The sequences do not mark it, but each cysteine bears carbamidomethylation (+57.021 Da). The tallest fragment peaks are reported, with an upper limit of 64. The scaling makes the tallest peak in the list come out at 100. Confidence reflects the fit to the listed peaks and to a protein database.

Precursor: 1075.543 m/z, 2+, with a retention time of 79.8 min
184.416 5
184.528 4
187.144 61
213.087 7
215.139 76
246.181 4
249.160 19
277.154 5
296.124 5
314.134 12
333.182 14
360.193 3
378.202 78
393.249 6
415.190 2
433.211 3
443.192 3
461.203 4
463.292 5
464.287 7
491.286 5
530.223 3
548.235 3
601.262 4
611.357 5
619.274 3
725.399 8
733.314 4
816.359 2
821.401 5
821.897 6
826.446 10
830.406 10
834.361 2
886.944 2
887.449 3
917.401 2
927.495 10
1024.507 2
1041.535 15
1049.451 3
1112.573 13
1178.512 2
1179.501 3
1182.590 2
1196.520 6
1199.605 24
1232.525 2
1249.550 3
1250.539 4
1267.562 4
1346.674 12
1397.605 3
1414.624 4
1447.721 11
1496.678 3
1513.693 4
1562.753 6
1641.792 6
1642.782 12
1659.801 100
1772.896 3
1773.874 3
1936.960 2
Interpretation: TIYIPDTFSANTTNFAFVK (secure, 99%)
Mods: none | Formula: C101H148N22O30 | Share of listed intensity explained: 85% | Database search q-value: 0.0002 | Species: Segatella baroniae | Order not shown by the fragments: T1-I2, V18-K19
Identified fragments: [(187.144, "a2"), (213.087, "internal PD"), (215.139, "b2"), (246.181, "y2"), (249.160, "internal IY-CO"), (277.154, "internal IY"), (296.124, "internal PDT-H2O"), (314.134, "internal PDT"), (360.193, "b3-H2O"), (378.202, "b3"), (393.249, "y3"), (461.203, "internal PDTF"), (463.292, "a4"), (464.287, "y4"), (491.286, "b4"), (548.235, "internal PDTFS"), (611.357, "y5"), (619.274, "internal PDTFSA"), (725.399, "y6"), (821.401, "y15-H2O 2+"), (821.897, "y15-NH3 2+"), (826.446, "y7"), (830.406, "y15 2+"), (886.944, "y16 2+"), (887.449, "y16 2+ isotope"), (927.495, "y8"), (1024.507, "y9-NH3"), (1041.535, "y9"), (1112.573, "y10"), (1199.605, "y11"), (1346.674, "y12"), (1447.721, "y13"), (1562.753, "y14"), (1641.792, "y15-H2O"), (1642.782, "y15-NH3"), (1659.801, "y15"), (1772.896, "y16")]

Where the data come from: This one is from Segatella baroniae B14. Recorded for this sample: strain: B14; material: cells; medium: M2-B. Cleavage enzyme: trypsin. Instrument = Q Exactive HF; fragmentation = HCD.